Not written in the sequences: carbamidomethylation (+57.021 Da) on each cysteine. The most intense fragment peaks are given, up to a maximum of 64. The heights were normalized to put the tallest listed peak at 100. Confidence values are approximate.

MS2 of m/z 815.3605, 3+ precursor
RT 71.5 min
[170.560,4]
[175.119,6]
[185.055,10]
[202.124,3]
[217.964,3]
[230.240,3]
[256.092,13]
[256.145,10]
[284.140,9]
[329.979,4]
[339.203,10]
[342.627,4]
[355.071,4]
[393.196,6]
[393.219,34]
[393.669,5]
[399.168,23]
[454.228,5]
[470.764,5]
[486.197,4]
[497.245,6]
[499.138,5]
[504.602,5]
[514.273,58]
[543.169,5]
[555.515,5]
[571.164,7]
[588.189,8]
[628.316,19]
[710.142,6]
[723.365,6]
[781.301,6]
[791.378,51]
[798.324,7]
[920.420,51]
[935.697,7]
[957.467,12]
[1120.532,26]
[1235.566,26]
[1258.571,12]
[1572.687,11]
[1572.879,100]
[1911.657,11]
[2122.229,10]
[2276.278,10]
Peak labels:
  175.119 y1 +R
  514.273 y4 +PQN
  628.316 y5 +N
  791.378 y6 +Y
  920.420 y7 +E
  1120.532 y9 +SL
  1235.566 y10 +D
  588.189 b5
  798.324 b7 +PL
  497.245 y4-NH3
  571.164 b5-NH3
  781.301 b7-NH3
  256.145 int(PW-CO)
  284.140 int(PW)
  339.203 int(PLQ)
  399.168 int(PWD)
  486.197 int(PWDS)
Candidates, best first:
* DEDNNPLQPWDSLEYNPQNR [fairly confident]
Chemical formula: C104H150N30O39
Theoretical neutral mass: 2443.0676 Da
Error: -3.3 ppm
Share of listed intensity explained: 51%
Cleavages seen: 9 of 19
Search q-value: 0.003
From protein: Smp_204880 (G4M032)

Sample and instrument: organism=Schistosoma mansoni. Experimental condition: material: esophageal fragment of adult worm; time: adult, 45 days after mouse infection. Proteins were digested with trypsin. MS/MS acquired on Q Exactive HF.